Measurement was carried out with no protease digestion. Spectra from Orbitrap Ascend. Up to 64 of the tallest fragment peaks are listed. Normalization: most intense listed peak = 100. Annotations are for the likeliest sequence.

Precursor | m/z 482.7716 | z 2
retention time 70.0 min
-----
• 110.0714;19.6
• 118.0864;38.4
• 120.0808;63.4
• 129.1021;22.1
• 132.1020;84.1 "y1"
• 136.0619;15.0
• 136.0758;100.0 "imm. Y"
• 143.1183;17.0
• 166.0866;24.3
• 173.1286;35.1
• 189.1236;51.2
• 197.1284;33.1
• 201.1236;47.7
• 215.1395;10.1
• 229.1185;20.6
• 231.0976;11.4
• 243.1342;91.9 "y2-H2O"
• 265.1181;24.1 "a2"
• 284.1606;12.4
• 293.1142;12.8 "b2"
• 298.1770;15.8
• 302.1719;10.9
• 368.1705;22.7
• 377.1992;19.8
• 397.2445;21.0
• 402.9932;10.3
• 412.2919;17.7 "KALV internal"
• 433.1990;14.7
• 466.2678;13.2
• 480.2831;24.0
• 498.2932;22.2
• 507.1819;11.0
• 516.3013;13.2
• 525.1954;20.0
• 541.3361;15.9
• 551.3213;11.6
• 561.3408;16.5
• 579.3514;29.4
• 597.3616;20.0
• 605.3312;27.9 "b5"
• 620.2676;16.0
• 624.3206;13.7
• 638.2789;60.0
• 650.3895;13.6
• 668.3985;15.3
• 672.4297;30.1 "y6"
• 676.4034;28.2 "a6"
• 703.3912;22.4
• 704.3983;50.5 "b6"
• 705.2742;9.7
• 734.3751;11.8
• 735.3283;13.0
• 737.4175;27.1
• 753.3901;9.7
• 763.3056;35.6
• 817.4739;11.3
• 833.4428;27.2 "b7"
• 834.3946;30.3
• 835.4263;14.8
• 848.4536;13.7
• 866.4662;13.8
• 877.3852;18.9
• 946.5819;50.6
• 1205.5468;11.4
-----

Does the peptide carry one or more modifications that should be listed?
No, nothing to report.

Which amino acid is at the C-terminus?
L/I = leucine or isoleucine.

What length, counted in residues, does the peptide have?
8 amino acid residues.

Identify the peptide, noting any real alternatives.
* YEKALVEL: 0.90

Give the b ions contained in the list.
b2, b5, b6 and b7.

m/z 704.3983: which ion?
At m/z 704.3983 the ion is b6, which denotes the first 6 residues (YEKALV), charge 1+.

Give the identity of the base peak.
m/z: 136.0758 | Ion: imm. Y | Description: the immonium ion of tyrosine

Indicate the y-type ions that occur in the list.
y1 and y6.